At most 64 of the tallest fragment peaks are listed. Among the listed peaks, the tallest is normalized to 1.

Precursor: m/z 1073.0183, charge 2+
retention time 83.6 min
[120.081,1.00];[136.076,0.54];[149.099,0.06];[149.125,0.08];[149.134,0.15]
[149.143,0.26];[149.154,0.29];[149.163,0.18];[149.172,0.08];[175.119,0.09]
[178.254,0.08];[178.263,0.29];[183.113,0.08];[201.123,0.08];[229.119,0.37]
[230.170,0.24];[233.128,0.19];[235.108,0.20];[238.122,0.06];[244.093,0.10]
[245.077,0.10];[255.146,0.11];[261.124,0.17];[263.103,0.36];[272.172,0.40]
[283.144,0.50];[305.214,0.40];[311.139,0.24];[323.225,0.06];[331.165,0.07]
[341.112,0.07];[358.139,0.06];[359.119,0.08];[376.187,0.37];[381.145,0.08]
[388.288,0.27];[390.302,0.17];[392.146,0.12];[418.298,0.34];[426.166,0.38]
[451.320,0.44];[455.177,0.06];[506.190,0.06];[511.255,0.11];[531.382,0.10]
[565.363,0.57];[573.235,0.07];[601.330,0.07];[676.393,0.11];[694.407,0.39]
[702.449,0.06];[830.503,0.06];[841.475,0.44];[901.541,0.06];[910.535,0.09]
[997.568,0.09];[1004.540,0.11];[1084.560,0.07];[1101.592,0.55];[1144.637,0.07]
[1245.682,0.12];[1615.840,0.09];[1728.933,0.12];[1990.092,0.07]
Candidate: IDFYFDENPYFENK[TMTpro] (near certain)
Mods: a TMTpro tag on K14; Elemental formula: C96[13C]7H138N18[15N]2O30; Calculated monoisotopic mass: 2144.0063 Da; Intensity explained: 49%; Bonds covered: 8 of 13; Order not shown by the fragments: I1-D2, Y4-N8
What each peak is: 451.320: y1 +K[TMTpro] | 565.363: y2 +N | 694.407: y3 +E | 841.475: y4 +F | 1004.540: y5 +Y | 1101.592: y6 +P | 229.119: b2 +ID | 376.187: b3 +F | 676.393: y3-18 | 1084.560: y6-17 | 201.123: a2 | 341.112: internal DEN-18 | 359.119: internal DEN | 392.146: internal FDE | 426.166: internal DFY | 506.190: internal FDEN | 573.235: internal DFYF | 120.081: imm. F | 136.076: imm. Y | 305.214: intact tag

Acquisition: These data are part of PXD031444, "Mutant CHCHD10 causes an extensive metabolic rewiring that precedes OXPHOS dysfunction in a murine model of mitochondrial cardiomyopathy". Derived from Mus musculus. Sample details: material: heart. Digestion: trypsin. Instrument and fragmentation method: Orbitrap Fusion Lumos, HCD.